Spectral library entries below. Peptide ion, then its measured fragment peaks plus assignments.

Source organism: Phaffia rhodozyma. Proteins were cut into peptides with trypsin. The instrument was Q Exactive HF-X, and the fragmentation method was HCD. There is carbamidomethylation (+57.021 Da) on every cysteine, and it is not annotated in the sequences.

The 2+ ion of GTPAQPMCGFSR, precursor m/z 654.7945
113.0705 2
115.0861 2
120.0808 4 Imm-F
129.1023 4
131.0808 2 a2
133.0422 2 Imm-C(cam)
136.0756 3
141.0659 2 b2-H2O
141.1021 8 internal PA-CO
147.1127 2
159.0763 3 b2
169.0971 16 internal PA
171.1484 2
173.1277 2
175.1190 9 y1
185.0549 2
186.0874 3
186.1236 6
201.1225 2
226.1173 2 internal QP
238.1185 5 b3-H2O
244.1282 2
246.1561 2
246.1800 2
256.1289 3 b3
262.1188 3
262.1499 2 y2
269.1606 4
297.1555 38 internal PAQ
299.1703 2 a4
309.1546 2 b4-H2O
327.1654 4 b4
359.2406 3
393.2493 2
409.1859 7
420.1872 3
427.6855 6 y7++
437.2136 6 b5-H2O
455.2236 3 b5
466.2411 5 y4
482.7097 10 y8-H2O++
514.8232 2
553.3203 6
567.2470 4 y10-NH3++
573.3132 2
575.7596 17 y10++
605.3408 4
626.2721 5 y5
645.7881 3 precursor-H2O++
652.3870 2
706.3888 2
739.9186 4
757.3109 4 y6
795.9376 2
803.9521 3
817.8502 2
837.3407 2 y7-NH3
837.4666 3
854.3641 100 y7
965.3977 5 y8-NH3
982.4218 14 y8
1053.4508 8 y9
1054.4711 3
1150.5095 6 y10
Confidence: 99%

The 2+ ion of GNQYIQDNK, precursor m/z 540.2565
110.0716 4
127.0503 6
129.1023 37 y1-H2O
130.0863 9 y1-NH3
133.0431 6
136.0757 30 Imm-Y
143.1180 4
147.1128 23 y1
155.0450 5 b2-NH3
157.0972 20
172.0716 14 b2
175.1189 5
189.0976 4
203.1025 8
205.1005 23
207.1128 17
226.0820 8
226.1188 4
231.0975 40
233.0954 6
235.1072 4
239.1500 8
240.1342 6
242.1500 4
244.1289 5 y2-NH3
261.1557 16 y2
283.1037 11 b3-NH3
292.1654 11
299.0621 5
300.0626 5
300.1301 10 b3
301.0584 19
303.0551 6
310.1758 100
340.1976 10
343.1422 4
376.1828 12 y3
394.1594 7
401.1447 17
418.1709 8
419.0333 6
421.2074 5
423.2457 4
445.7217 8 y7-H2O++
446.1672 4 b4-NH3
458.6938 8
476.7341 16
486.2347 9 y4-H2O
486.3031 28
487.2143 11 y4-NH3
504.2411 16 y4
516.3137 6
522.2574 4
531.2898 4
531.7772 5
532.2683 4
617.3250 26 y5
662.3183 5
686.4183 9
780.3889 16 y6
823.4194 14
845.4833 12
846.4482 17
891.4263 4 y7-NH3
Confidence: 90%

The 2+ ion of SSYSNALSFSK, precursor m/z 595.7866
110.0715 43
120.0808 23 Imm-F
129.0659 14
129.1022 24 y1-H2O
130.0496 8
130.0862 12 y1-NH3
136.0756 100 Imm-Y
147.0763 30 a2
147.1127 12 y1
169.1334 45
173.1284 20
175.0711 16 b2
175.1188 33
183.1490 17
197.1282 18
201.1233 11
212.1029 12
223.1073 13
230.1132 14
234.1448 14 y2
251.1023 10
254.1496 8
257.1390 7
258.1081 8
273.1187 7 internal SNA
276.1086 8
285.1344 10
294.1186 10
301.1499 10
312.1298 20
320.1232 12 b3-H2O
329.1531 21
355.0694 10
357.0676 14
381.2123 14 y3
409.2190 10
459.1986 18
468.2448 23 y4
507.2815 24
507.7834 32
513.3499 16
542.2361 13
560.2457 39
577.3036 10
581.3268 14 y5
600.3818 12
639.2859 8
652.3662 12 y6
657.2958 8
751.8787 8
761.4127 9
766.4094 16 y7
770.3824 30
775.4418 12
776.4420 15
817.4344 60
818.4366 60
853.4405 46 y8
889.5206 8
916.5028 16
917.5064 17
1013.5570 33
1014.5579 51
1016.4913 12
Confidence: 99%